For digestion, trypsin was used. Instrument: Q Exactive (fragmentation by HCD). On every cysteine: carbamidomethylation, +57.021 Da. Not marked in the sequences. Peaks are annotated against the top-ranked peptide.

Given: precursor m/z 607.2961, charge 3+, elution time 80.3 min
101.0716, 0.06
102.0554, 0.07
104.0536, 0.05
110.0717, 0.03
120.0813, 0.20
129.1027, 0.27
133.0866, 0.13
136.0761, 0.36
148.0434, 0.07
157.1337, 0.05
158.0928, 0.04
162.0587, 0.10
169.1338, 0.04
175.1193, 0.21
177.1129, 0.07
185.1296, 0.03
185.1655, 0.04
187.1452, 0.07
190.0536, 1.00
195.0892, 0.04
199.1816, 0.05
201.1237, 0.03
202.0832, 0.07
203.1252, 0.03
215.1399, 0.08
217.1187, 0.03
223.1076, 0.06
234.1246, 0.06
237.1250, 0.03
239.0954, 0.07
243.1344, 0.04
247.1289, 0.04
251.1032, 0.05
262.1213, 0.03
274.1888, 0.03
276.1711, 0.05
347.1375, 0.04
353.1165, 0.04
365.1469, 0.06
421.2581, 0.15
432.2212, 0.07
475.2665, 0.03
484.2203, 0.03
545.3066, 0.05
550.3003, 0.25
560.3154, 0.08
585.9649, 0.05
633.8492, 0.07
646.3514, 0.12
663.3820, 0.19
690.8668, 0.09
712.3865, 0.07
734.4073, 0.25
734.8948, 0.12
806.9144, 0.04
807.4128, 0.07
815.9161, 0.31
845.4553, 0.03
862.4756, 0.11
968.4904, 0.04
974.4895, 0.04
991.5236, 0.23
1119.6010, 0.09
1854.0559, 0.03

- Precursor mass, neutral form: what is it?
  1818.866 Da, obtained as 3 × (m/z − 1.00728).

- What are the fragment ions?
  - 101.07: imm. Q
- 102.06: imm. E
- 104.05: imm. M
- 120.08: imm. F
- 136.08: imm. Y
- 157.13: int AI-CO
- 158.09: y1-NH3
- 162.06: a1
- 175.12: y1
- 185.13: int AI
- 190.05: b1
- 202.08: int SN
- 215.14: int IE-CO
- 223.11: int YS-CO
- 234.12: int NF-CO
- 243.13: int IE
- 251.10: int YS
- 262.12: int NF
- 274.19: y2
- 276.17: int FK
- 347.14: int YSN-H2O
- 353.12: b2
- 365.15: int YSN
- 421.26: y3
- 550.30: y4
- 560.32: y9^2+
- 585.96: precursor-CH4SO^3+
- 633.85: y10^2+
- 646.35: y5-NH3
- 663.38: y5
- 690.87: y11^2+
- 806.91: y13-H2O^2+
- 807.41: y13-NH3^2+
- 815.92: y13^2+
- 845.46: y7-NH3
- 862.48: y7
- 974.49: y8-NH3
- 991.52: y8
- 1119.60: y9

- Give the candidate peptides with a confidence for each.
  [+42.0106]-M[+15.9949]YSNFKEQAIEFVR (prob. 99%)

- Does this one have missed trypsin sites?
  1 missed: after K6.

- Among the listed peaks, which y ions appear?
  y1, y2, y3, y4, y5, y7, y8, y9, y10, y11 and y13.

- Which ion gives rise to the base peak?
  m/z 190.0536 corresponds to b1, i.e. the first residue (M), charge 1+.

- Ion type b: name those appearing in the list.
  b1 and b2.